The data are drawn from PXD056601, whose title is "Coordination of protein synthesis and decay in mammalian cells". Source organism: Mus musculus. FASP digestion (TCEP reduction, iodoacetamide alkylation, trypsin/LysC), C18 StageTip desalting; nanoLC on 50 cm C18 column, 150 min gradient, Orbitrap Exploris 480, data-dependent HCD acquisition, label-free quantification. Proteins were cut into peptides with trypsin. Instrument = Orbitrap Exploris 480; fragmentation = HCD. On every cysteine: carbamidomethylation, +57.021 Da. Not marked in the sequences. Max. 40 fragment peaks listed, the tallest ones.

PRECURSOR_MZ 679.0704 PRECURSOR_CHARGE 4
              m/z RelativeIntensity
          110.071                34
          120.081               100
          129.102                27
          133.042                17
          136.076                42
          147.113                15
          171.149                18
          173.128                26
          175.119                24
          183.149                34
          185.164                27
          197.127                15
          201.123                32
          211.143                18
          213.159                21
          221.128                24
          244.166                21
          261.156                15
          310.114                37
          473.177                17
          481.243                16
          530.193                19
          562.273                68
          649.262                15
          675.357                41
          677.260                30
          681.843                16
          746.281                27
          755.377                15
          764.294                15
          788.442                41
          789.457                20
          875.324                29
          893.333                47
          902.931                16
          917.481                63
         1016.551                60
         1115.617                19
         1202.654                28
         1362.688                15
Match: DGHYGFSEPLTFCSVVELISHYR, confident
Mods: only the fixed ones
Theoretical neutral mass: 2712.2642 Da
Mass error: -4.3 ppm
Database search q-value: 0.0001
Source protein: Phosphatidylinositol 3-kinase regulatory subunit beta (Pik3r2, O08908)
Taxon: Mus musculus
Neutral mass: 2712.252 Da
Order not fixed by the main ion series: D1-H3, P9-T11, S20-Y22
Labelled peaks:
Imm-H 110.071
Imm-F 120.081
Imm-C(cam) 133.042
Imm-Y 136.076
internal IS-CO 173.128
y1 175.119
internal PL-CO 183.149
internal IS 201.123
internal PL 211.143
b3 310.114
b4 473.177
b5 530.193
y4 562.273
y5 675.357
b6 677.260
y11^2 681.843
b7-H2O 746.281
y12^2 755.377
b7 764.294
y6 788.442
b8-H2O 875.324
b8 893.333
y7 917.481
y8 1016.551
y9 1115.617
y10 1202.654
y11 1362.688